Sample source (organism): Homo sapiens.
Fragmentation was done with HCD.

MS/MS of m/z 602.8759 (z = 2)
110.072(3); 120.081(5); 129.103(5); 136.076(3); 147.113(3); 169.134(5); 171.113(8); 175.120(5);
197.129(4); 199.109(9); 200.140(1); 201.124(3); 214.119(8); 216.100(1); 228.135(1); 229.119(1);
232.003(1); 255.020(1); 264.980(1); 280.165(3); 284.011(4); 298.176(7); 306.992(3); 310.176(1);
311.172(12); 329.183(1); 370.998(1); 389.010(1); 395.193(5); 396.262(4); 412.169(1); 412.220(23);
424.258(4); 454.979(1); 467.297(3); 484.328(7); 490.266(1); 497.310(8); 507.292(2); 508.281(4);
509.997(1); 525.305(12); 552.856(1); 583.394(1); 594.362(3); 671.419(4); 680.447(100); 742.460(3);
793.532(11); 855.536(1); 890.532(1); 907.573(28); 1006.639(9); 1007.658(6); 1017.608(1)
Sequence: TPVNIPVPVLR
Confidence: 0.99
Other candidates: none close
Modifications: none; Calculated monoisotopic mass: 1203.7339 Da; Mass error: +2.7 ppm; Share of listed intensity explained: 81%; Bonds covered: 7 of 10; Protein: Gem-associated protein 7 (GEMIN7, Q9H840); Residues: 3-13; Organism: Homo sapiens; Order not shown by the fragments: T1-P2, P8-L10
Peaks accounted for:
110.072(3) ?; 120.081(5) ?; 129.103(5) ?; 136.076(3) ?; 147.113(3) ?; 169.134(5) internal-PV-CO; 171.113(8) a2; 175.120(5) y1;
197.129(4) internal-PV; 199.109(9) b2; 200.140(1) internal-NI-CO; 201.124(3) ?; 214.119(8) internal-VN; 216.100(1) ?; 228.135(1) internal-NI; 229.119(1) ?;
232.003(1) ?; 255.020(1) ?; 264.980(1) ?; 280.165(3) b3-H2O; 284.011(4) ?; 298.176(7) b3; 306.992(3) ?; 310.176(1) ?;
311.172(12) internal-PVN; 329.183(1) ?; 370.998(1) ?; 389.010(1) ?; 395.193(5) b4-NH3; 396.262(4) ?; 412.169(1) ?; 412.220(23) b4;
424.258(4) internal-PVNI; 454.979(1) ?; 467.297(3) y4-NH3; 484.328(7) y4; 490.266(1) ?; 497.310(8) a5; 507.292(2) b5-H2O; 508.281(4) b5-NH3;
509.997(1) ?; 525.305(12) b5; 552.856(1) ?; 583.394(1) y5; 594.362(3) parent-NH3^2; 671.419(4) ?; 680.447(100) y6; 742.460(3) ?;
793.532(11) y7; 855.536(1) ?; 890.532(1) ?; 907.573(28) y8; 1006.639(9) y9; 1007.658(6) ?; 1017.608(1) ?